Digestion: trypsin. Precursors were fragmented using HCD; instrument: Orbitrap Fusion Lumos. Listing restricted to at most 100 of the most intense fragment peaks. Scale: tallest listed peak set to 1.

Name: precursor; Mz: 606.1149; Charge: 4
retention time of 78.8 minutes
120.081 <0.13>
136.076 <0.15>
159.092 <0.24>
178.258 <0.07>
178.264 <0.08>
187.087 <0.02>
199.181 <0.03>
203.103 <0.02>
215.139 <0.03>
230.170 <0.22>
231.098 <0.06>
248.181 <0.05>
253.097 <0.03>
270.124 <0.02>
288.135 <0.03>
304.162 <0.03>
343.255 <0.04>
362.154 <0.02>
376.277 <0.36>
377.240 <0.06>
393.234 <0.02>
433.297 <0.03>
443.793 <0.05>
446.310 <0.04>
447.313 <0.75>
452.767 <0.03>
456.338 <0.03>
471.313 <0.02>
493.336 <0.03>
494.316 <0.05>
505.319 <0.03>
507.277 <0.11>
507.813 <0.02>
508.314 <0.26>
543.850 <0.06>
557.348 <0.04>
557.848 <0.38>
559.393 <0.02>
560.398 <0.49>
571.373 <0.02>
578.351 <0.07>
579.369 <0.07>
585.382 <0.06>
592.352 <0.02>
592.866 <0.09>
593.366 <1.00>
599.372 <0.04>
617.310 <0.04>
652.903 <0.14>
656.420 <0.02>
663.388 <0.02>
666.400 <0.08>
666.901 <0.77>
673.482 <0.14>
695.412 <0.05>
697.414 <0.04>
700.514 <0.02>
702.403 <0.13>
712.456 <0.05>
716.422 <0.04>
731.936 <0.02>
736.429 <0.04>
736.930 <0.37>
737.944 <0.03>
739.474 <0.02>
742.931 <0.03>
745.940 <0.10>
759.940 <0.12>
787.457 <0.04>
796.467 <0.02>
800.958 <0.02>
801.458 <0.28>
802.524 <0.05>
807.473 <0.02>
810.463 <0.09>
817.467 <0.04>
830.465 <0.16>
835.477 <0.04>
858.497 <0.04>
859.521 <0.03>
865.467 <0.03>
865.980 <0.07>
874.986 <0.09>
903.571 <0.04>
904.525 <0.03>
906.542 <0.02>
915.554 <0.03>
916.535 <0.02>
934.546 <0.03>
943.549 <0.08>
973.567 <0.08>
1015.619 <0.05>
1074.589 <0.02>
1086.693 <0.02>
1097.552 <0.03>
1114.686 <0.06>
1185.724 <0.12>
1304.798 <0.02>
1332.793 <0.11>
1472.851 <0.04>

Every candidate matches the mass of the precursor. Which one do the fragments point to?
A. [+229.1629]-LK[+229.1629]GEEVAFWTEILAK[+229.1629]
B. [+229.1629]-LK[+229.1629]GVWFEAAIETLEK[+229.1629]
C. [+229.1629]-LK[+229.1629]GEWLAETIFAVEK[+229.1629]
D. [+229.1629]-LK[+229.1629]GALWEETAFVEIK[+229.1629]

A ([+229.1629]-LK[+229.1629]GEEVAFWTEILAK[+229.1629]). How many b and y ions does each candidate match? 20 for A, 5 for B, 7 for C and 3 for D.

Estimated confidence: high
Runners-up: [+229.1629]-LK[+229.1629]GEEVAFWTELLAK[+229.1629] [very low]
Peak assignments for the first candidate: 120.081 -> F immonium | 159.092 -> W immonium | 203.103 -> internal TE-CO | 230.170 -> cleaved tag | 231.098 -> internal TE | 270.124 -> internal WT-H2O | 288.135 -> internal WT | 343.255 -> b1 | 376.277 -> y1 | 443.793 -> b4 2+ | 447.313 -> y2 | 508.314 -> b5 2+ | 557.848 -> b6 2+ | 560.398 -> y3 | 593.366 -> b7 2+ | 666.901 -> b8 2+ | 673.482 -> y4 | 700.514 -> b2 | 759.940 -> b9 2+ | 801.458 -> b10-H2O 2+ | 802.524 -> y5 | 810.463 -> b10 2+ | 865.980 -> b11-H2O 2+ | 874.986 -> b11 2+ | 903.571 -> y6 | 1015.619 -> b5 | 1086.693 -> a6 | 1114.686 -> b6 | 1185.724 -> b7 | 1304.798 -> a8 | 1332.793 -> b8
Another precursor seems to contribute: [+229.1629]-VVDLMAYMASK[+229.1629]E (3+), giving 505.319 -> y2 | 592.352 -> y3 | 656.420 -> b4 | 663.388 -> y4 | 787.457 -> b5 | 858.497 -> b6